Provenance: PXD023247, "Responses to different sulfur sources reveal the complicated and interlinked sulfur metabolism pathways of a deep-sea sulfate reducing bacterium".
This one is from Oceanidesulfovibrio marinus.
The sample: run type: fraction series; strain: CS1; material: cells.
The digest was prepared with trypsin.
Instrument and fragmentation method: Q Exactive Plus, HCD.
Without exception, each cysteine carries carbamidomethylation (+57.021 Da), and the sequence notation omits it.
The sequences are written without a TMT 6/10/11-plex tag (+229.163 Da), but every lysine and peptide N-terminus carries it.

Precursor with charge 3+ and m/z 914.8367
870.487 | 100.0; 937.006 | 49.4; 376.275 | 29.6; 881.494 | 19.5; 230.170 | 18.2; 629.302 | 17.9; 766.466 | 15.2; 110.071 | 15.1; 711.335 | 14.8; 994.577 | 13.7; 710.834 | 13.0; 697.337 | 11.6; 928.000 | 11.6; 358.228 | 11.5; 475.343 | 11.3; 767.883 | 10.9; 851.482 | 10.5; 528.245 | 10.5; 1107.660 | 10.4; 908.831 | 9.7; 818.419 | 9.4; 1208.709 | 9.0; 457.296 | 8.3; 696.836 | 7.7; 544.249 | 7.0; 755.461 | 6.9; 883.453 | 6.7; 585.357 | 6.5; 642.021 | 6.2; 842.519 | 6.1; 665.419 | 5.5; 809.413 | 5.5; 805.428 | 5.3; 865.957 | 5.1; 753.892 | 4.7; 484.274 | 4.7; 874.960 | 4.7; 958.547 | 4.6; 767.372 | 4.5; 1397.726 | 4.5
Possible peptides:
- QVQGIDPPFADHTLIDTW[+3.9949]VK, probability 0.90
Modified residues: oxidation to kynurenine on W18
Theoretical neutral mass: 2741.4794 Da
Error: +3.2 ppm
Protein match: Uncharacterized protein (DQK91_06495, A0A6P1ZLJ5)
Position in protein: 62-81
Organism: Oceanidesulfovibrio marinus
Precursor neutral mass: 2741.488 Da
Fragment assignments:
110.071  immonium H
230.170  whole tag
358.228  b1
376.275  y1
457.296  b2
475.343  y2
528.245  internal PPFAD
585.357  b3
665.419  y3
755.461  b5
766.466  y4
809.413  b13-H2O++
818.419  b13++
865.957  b14-H2O++
870.487  b6
874.960  b14++
881.494  y5
908.831  prec-H2O+++
928.000  y14-H2O++
937.006  y14++
994.577  y6
1107.660  y7
1208.709  y8
1397.726  b11